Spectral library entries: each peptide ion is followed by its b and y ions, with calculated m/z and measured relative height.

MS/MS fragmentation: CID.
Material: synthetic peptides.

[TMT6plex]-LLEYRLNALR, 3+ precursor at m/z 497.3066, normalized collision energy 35
658.400;200 "b9^2+"
601.858;100 "b8^2+"
586.367;150 "y5"
585.381;470 "b3"
574.333;20 "y9^2+"
566.340;20 "b7^2+"
473.283;30 "y4"
456.338;40 "b2"
453.269;1000 "y7^2+"
359.240;10 "y3"
343.254;20 "b1"
175.119;30 "y1"

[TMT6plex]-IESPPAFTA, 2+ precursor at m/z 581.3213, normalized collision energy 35
971.540;1000 "b7"
824.472;367 "b6"
690.346;61 "y7"
603.314;122 "y6"
559.329;143 "b3"
506.261;20 "y5"
472.297;163 "b2"
338.171;102 "y3"
191.103;265 "y2"

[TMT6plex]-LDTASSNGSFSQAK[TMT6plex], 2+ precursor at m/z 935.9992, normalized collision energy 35
1528.744;90 "y13"
1495.723;80 "b13"
1424.686;70 "b12"
1413.717;250 "y12"
1312.669;110 "y11"
1296.627;40 "b11"
1241.632;200 "y10"
1209.595;50 "b10"
1154.600;140 "y9"
1067.568;110 "y8"
1062.526;70 "b9"
975.494;50 "b8"
953.525;130 "y7"
918.473;300 "b7"
896.504;80 "y6"
809.472;100 "y5"
804.430;60 "b6"
764.876;10 "y13^2+"
717.398;1000 "b5"
662.403;150 "y4"
630.366;130 "b4"
575.371;50 "y3"
559.329;120 "b3"
534.288;10 "y8^2+"
477.266;40 "y7^2+"
458.281;360 "b2"
447.313;100 "y2"
376.276;160 "y1"
343.254;60 "b1"

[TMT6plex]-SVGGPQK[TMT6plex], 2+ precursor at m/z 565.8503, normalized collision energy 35
814.498;430 "y6"
755.425;210 "b6"
715.430;1000 "y5"
658.409;370 "y4"
627.366;40 "b5"
601.387;370 "y3"
530.314;420 "b4"
504.334;90 "y2"
473.292;360 "b3"
416.271;400 "b2"
407.753;20 "y6^2+"
376.276;340 "y1"
358.219;20 "y5^2+"
329.708;20 "y4^2+"
317.202;450 "b1"

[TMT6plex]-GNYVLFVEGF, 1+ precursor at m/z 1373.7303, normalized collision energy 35
1208.651;340 "b9"
1151.630;990 "b8"
1022.587;940 "b7"
923.519;1000 "b6"
776.450;600 "b5"
663.366;460 "b4"
564.298;210 "b3"
401.235;20 "b2"

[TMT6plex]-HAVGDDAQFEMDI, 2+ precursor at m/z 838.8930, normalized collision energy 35
1299.617;60 "b10"
1239.520;10 "y11"
1170.574;140 "b9"
1140.451;20 "y10"
1023.506;250 "b8"
895.447;80 "b7"
824.410;90 "b6"
782.339;60 "y6"
773.346;1000 "b12^2+"
715.832;160 "b11^2+"
709.383;70 "b5"
654.280;40 "y5"
650.312;770 "b10^2+"
594.356;10 "b4"
585.791;180 "b9^2+"
537.335;80 "b3"
512.256;170 "b8^2+"
507.212;10 "y4"
448.227;30 "b7^2+"
438.266;40 "b2"
412.709;20 "b6^2+"
378.169;20 "y3"
367.229;20 "b1"
247.129;10 "y2"

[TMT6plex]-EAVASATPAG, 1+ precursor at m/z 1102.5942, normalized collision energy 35
1027.562;100 "b9"
859.472;1000 "b7"
758.425;290 "b6"
687.387;170 "b5"
600.355;160 "b4"
529.318;140 "b3"
430.250;70 "b2"
359.213;30 "b1"

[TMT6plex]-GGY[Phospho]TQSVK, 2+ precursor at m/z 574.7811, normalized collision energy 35
1002.450;430 "b7"
903.381;340 "b6"
862.371;60 "y7"
816.349;1000 "b5"
805.349;110 "y6"
688.290;450 "b4"
587.243;350 "b3"
562.320;210 "y5"
461.272;140 "y4"
431.689;50 "y7^2+"
403.178;120 "y6^2+"
344.213;250 "b2"
333.213;460 "y3"
287.192;50 "b1"
281.663;10 "y5^2+"
246.181;320 "y2"
231.140;20 "y4^2+"

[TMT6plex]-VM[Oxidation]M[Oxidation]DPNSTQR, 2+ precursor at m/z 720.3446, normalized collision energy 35
1265.570;10 "b9"
1111.451;10 "y9"
738.336;370 "b4"
702.353;1000 "y6"
329.239;20 "b1"

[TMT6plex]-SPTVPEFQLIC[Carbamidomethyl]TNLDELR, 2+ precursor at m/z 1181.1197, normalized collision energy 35
1947.984;10 "y16"
1944.994;80 "b15"
1846.937;50 "y15"
1829.967;10 "b14"
1747.868;1000 "y14"
1716.883;10 "b13"
1650.816;20 "y13"
1602.840;20 "b12"
1521.773;120 "y12"
1501.792;20 "b11"
1374.705;60 "y11"
1341.762;100 "b10"
1246.646;120 "y10"
1228.677;60 "b9"
1133.562;120 "y9"
1115.593;70 "b8"
1023.022;40 "y17^2+"
1020.478;180 "y8"
987.535;40 "b7"
874.438;50 "y14^2+"
860.447;50 "y7"
840.466;50 "b6"
759.400;20 "y6"
645.357;10 "y5"
614.371;250 "b4"
515.303;90 "b3"
417.246;60 "y3"

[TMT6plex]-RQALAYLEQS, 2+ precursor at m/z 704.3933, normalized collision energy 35
1174.678;180 "b8"
1045.636;140 "b7"
932.552;170 "b6"
769.488;120 "b5"
698.451;40 "b4"
651.872;1000 "b9^2+"
639.298;110 "y5"
587.843;520 "b8^2+"
585.367;50 "b3"
523.321;240 "b7^2+"
514.330;30 "b2"
476.235;10 "y4"
466.779;140 "b6^2+"
386.271;30 "b1"
385.248;50 "b5^2+"
234.108;30 "y2"

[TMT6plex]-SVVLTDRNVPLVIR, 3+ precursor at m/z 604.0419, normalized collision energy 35
1213.710;10 "b9"
844.498;330 "b6"
818.503;490 "b13^2+"
810.520;230 "y7"
761.961;990 "b12^2+"
747.462;200 "y13^2+"
729.471;60 "b5"
712.427;730 "b11^2+"
697.928;80 "y12^2+"
696.477;110 "y6"
655.885;90 "b10^2+"
648.393;30 "y11^2+"
628.423;150 "b4"
607.359;60 "b9^2+"
597.408;270 "y5"
591.851;30 "y10^2+"
557.825;190 "b8^2+"
541.327;30 "y9^2+"
515.339;190 "b3"
500.355;130 "y4"
483.814;1000 "y8^2+"
416.271;70 "b2"
387.271;30 "y3"
317.202;40 "b1"
299.208;40 "y5^2+"
288.203;20 "y2"
175.119;50 "y1"

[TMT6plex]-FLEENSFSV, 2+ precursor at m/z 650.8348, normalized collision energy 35
1096.551;1000 "b7"
949.483;305 "b6"
862.451;174 "b5"
748.408;87 "b4"
682.304;43 "y6"
619.365;392 "b3"
553.262;87 "y5"
490.323;87 "b2"
439.219;87 "y4"
352.187;87 "y3"
205.118;305 "y2"